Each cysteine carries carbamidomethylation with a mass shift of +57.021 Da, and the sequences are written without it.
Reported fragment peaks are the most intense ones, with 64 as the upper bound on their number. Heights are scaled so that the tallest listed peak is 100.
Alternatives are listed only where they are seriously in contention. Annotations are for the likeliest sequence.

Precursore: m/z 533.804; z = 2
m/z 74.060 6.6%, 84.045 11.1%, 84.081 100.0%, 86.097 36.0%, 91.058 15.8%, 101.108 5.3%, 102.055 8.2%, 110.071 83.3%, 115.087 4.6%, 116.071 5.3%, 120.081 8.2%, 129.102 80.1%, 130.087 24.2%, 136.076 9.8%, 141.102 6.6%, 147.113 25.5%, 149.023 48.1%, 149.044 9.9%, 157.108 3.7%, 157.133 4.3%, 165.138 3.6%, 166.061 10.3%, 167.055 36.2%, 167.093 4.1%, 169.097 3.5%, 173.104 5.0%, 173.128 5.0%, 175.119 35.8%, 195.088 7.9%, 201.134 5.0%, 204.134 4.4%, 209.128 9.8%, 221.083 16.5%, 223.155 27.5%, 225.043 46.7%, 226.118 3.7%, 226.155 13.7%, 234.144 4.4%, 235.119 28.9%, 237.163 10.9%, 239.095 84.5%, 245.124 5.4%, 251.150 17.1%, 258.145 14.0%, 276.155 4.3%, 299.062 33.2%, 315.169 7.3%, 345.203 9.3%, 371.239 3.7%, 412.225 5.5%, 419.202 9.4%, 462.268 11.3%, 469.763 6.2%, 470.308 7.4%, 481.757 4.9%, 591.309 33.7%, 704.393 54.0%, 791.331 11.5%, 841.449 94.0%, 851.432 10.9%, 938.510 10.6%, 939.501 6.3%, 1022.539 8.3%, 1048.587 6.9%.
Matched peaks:
| m/z | ion |
|---|---|
| 175.119 | y1 +R |
| 462.268 | y4 +TVS |
| 591.309 | y5 +E |
| 704.393 | y6 +L |
| 841.449 | y7 +H |
| 938.510 | y8 +P |
| 226.155 | b2 +KP |
| 157.108 | y1-18 |
| 245.124 | y2-17 |
| 412.225 | y7-18^2 |
| 209.128 | b2-17 |
| 345.203 | b3-18 |
| 101.108 | a1 |
| 74.060 | immonium T |
| 84.045 | immonium E-18 |
| 84.081 | immonium K-17 |
| 86.097 | immonium L/I |
| 102.055 | immonium E |
| 110.071 | immonium H |
Proposed sequence: KPHLETVSR
Match probability: 0.99
Explained intensity: 43% | Bond coverage: 6 of 8 | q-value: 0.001 | Protein match: Reticulocalbin-3 (A0A3Q0KPD3) | Location: 22-30 | Observed mass: 1065.593 Da | Order taken from the database: T6-S8

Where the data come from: Species sampled: Schistosoma mansoni. Recorded for this sample: material: male head; time: adult, 45 days after mouse infection; sex: male. The digest was prepared with trypsin.